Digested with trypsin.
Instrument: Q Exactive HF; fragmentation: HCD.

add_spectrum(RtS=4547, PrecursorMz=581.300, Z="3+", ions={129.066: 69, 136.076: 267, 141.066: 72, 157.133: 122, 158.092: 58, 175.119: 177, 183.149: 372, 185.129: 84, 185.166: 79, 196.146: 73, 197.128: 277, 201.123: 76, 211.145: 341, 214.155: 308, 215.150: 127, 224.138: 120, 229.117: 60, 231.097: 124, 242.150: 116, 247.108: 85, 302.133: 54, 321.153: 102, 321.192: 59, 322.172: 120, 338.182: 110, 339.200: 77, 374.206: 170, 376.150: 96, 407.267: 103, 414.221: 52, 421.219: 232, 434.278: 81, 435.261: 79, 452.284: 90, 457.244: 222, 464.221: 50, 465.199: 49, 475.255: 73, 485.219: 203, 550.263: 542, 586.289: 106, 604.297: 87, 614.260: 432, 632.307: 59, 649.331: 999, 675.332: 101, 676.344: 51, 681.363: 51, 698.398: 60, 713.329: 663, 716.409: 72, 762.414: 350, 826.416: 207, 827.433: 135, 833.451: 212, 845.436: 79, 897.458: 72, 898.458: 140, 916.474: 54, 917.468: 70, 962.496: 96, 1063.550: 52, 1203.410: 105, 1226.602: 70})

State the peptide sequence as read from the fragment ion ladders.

The precursor m/z of 581.300 at charge 3+ translates to a neutral mass of 1740.878 Da.

The y series is read from the C-terminus and starts from water plus a proton (19.018):
y1 175.119: +156.101 = R
y2 338.182: +163.063 = Y
y3 485.219: +147.037 = M(+15.99)
y4 614.260: +129.041 = E
y5 713.329: +99.069 = V
y6 826.416: +113.087 = L/I
y7 897.458: +71.042 = A
Remaining mass between the last y ion and MH+: 844.43 = residues not identified by this step

Take a proton (1.007) as the start and read the b series from the N-terminus:
b2 242.150: +241.143 = a mass that would fit L/I + Q
b3 339.200: +97.050 = P
b4 452.284: +113.084 = L/I
b6 716.409: +264.125 = a mass that would fit T + Y
b7 845.436: +129.027 = E
b8 916.474: +71.038 = A

That gives [gap 241.143]PL[gap 264.125]EALVEM[Oxidation]YR; these steps do not settle the rest. L is written for L/I.

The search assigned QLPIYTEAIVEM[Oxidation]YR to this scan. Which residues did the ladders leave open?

QL accounts for the 241.143 gap (calc. 241.143).
YT accounts for the 264.125 gap (calc. 264.111).
Its calculated mass is 1740.876 Da, and the precursor gives 1740.878.

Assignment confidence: 99%
Identified fragments: 136.076 Imm-Y, 158.092 y1-NH3, 175.119 y1, 214.155 a2, 224.138 b2-H2O, 242.150 b2, 302.133 internal TEA, 321.153 y2-NH3, 321.192 b3-H2O, 322.172 b3-NH3, 338.182 y2, 339.200 b3, 374.206 internal PIY, 421.219 y3-CH4SO, 434.278 b4-H2O, 435.261 b4-NH3, 452.284 b4, 465.199 internal YTEA, 475.255 internal PIYT, 485.219 y3, 550.263 y4-CH4SO, 604.297 internal PIYTE, 614.260 y4, 649.331 y5-CH4SO, 675.332 internal PIYTEA, 698.398 b6-H2O, 713.329 y5, 716.409 b6, 762.414 y6-CH4SO, 826.416 y6, 827.433 b7-H2O, 833.451 y7-CH4SO, 845.436 b7, 897.458 y7, 898.458 b8-H2O, 916.474 b8, 962.496 y8-CH4SO, 1226.602 y10-CH4SO